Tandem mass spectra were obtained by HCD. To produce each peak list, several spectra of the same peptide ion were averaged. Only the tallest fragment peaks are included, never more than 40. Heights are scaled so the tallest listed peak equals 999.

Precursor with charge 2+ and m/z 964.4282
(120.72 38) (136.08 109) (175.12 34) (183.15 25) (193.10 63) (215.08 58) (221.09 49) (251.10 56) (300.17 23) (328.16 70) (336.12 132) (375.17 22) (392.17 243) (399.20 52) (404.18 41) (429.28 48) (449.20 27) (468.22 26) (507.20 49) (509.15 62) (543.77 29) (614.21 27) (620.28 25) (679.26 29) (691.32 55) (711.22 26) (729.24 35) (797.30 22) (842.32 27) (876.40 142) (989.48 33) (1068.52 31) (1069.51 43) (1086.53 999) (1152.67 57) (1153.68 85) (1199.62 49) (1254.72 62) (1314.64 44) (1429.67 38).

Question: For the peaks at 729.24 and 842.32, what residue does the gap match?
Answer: Gap 113.08: leucine or isoleucine (L/I), residue mass 113.08.

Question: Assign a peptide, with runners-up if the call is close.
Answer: {"GYDYDDIPIGQAIDGC[Carbamidomethyl]R": "99%"}

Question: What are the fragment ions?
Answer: [(136.08, "imm Y"), (175.12, "y1"), (193.10, "a2"), (221.09, "b2"), (336.12, "b3"), (392.17, "y3"), (507.20, "y4"), (509.15, "int. DYDD"), (543.77, "y10++"), (614.21, "b5"), (620.28, "y5"), (691.32, "y6"), (711.22, "b6-H2O"), (729.24, "b6"), (842.32, "b7"), (876.40, "y8"), (989.48, "y9"), (1068.52, "y10-H2O"), (1069.51, "y10-NH3"), (1086.53, "y10"), (1199.62, "y11"), (1314.64, "y12"), (1429.67, "y13")]

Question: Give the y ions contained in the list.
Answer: y1, y3, y4, y5, y6, y8, y9, y10, y11, y12 and y13.